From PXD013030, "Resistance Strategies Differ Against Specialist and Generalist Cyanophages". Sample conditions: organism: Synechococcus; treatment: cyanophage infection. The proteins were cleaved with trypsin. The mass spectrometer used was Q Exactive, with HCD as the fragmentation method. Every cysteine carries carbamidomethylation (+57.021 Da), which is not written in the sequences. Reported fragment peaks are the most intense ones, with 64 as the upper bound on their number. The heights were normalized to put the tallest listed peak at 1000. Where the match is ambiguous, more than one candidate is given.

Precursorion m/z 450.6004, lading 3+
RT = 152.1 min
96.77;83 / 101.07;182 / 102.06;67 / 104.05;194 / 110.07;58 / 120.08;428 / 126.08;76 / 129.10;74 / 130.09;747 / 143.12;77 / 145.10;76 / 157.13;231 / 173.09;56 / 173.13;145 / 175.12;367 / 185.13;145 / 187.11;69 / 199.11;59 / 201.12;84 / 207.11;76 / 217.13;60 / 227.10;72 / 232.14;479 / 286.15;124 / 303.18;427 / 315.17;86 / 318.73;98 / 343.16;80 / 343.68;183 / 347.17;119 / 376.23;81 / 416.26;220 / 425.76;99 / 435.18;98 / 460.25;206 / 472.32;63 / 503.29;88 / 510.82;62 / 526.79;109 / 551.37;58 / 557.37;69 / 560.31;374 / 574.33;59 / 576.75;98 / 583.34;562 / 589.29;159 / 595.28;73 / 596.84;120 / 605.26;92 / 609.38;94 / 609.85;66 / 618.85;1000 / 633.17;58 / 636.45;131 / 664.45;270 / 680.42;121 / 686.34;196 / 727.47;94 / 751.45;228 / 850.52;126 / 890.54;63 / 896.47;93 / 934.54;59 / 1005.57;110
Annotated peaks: 175.12 [y1 +R], 232.14 [y2 +G], 347.17 [y3 +D], 460.25 [y4 +L], 589.29 [y5 +E], 686.34 [y6 +P], 343.68 [y6^2], 896.47 [y8 +PL], 526.79 [y9^2 +R], 583.34 [y10^2 +L], 618.85 [y11^2 +A], 185.13 [b2 +IA], 551.37 [b5 +LRP], 664.45 [b6 +L], 890.54 [b8 +PE], 574.33 [y10-H2O^2], 609.85 [y11-H2O^2], 157.13 [a2], 636.45 [a6], 199.11 [int(PE-CO)], 227.10 [int(PE)], 102.06 [imm. E]
Call: IALRPLPELDGR 99%
PTMs: none; Calculated monoisotopic mass: 1348.7827 Da; Intensity explained: 45%; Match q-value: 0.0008; Observed mass: 1348.779 Da; Termini: one end was not made by the enzyme; Order taken from the database: none